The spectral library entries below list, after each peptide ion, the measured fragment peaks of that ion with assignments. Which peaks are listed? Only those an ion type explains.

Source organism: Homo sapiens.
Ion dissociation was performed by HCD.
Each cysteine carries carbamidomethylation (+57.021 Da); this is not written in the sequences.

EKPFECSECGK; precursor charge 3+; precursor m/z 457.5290
102.055 74 a1
120.080 30 imm. F
129.102 100 y1-H2O
133.043 78 imm. C(cam)
147.113 39 y1
204.134 15 y2
240.134 32 b2-H2O
364.159 16 y3
374.168 29 internal PFE
475.193 29 y4-H2O
484.250 58 b4-H2O
493.207 35 y4
580.240 86 y5
613.303 17 b5-H2O
740.266 15 y6
Chance of being right: 0.99

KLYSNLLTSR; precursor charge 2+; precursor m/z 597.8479
136.076 31 imm. Y
175.120 12 y1
476.287 13 y4
589.335 21 p-NH3++
703.410 10 y6
790.445 45 y7
953.509 100 y8
1066.596 54 y9
Chance of being right: 0.99

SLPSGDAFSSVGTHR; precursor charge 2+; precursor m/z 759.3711
157.097 4 internal VG
173.128 32 a2
175.119 9 y1
185.092 11 internal PS
201.124 4 b2
357.140 25 internal PSGD
428.178 12 internal PSGDA
470.247 18 y4
569.307 10 y5
575.244 4 internal PSGDAF
610.784 4 y12++
650.309 13 y13-H2O++
656.343 16 y6
659.313 100 y13++
743.380 35 y7
890.450 34 y8
961.482 21 y9
1076.511 9 y10
1133.531 13 y11
1220.568 23 y12
1300.593 4 y13-NH3
1317.622 26 y13
Chance of being right: 0.99

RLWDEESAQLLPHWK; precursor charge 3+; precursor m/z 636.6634
110.071 5 imm. H
147.113 6 y1
159.076 5 internal SA
200.103 9 internal AQ
207.124 7 internal PH-CO
235.119 31 internal PH
270.192 5 b2
284.156 7 y4++
324.146 9 internal HW
333.192 33 y2
421.198 8 internal PHW
449.706 17 b7-H2O++
456.271 9 b3
458.711 8 b7++
470.251 25 y3
485.225 15 b8-H2O++
567.304 100 y4
571.297 30 b4
680.388 25 y5
700.341 32 b5
793.472 31 y6
801.386 8 a6
829.383 38 b6
888.421 5 a7
898.404 32 b7-H2O
904.503 18 y7-NH3
916.415 32 b7
921.530 11 y7
959.453 10 a8
987.451 31 b8
992.570 6 y8
1115.510 35 b9
1228.594 14 b10
1341.681 6 b11
Chance of being right: 0.99

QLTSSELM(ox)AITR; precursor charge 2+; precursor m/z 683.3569
175.119 25 y1
214.155 74 a2
224.140 22 b2-H2O
225.124 16 b2-NH3
242.150 23 b2
276.167 15 y2
325.187 12 b3-H2O
326.171 25 b3-NH3
343.198 10 b3
389.251 9 y3
460.288 23 y4
543.325 18 y5-CH4SO
607.323 20 y5
656.410 26 y6-CH4SO
674.351 16 p-H2O++
720.408 29 y6
785.452 25 y7-CH4SO
849.452 18 y7
872.484 36 y8-CH4SO
936.483 28 y8
959.518 43 y9-CH4SO
1023.515 33 y9
1060.564 100 y10-CH4SO
1124.563 49 y10
1173.647 9 y11-CH4SO
Chance of being right: 0.99

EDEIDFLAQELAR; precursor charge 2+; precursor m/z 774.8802
120.081 6 imm. F
175.119 9 y1
227.066 19 b2-H2O
243.133 5 internal EI
245.076 21 b2
246.156 13 y2
340.151 9 internal DEI-H2O
356.108 24 b3-H2O
358.161 8 internal DEI
359.238 9 y3
374.119 40 b3
376.184 5 internal IDF
469.191 8 b4-H2O
488.283 16 y4
584.220 18 b5-H2O
599.318 5 y5-NH3
602.235 4 b5
616.340 27 y5
687.378 88 y6
731.291 6 b6-H2O
749.297 6 b6
800.461 54 y7
947.531 46 y8
1062.557 100 y9
1175.641 20 y10
Chance of being right: 0.99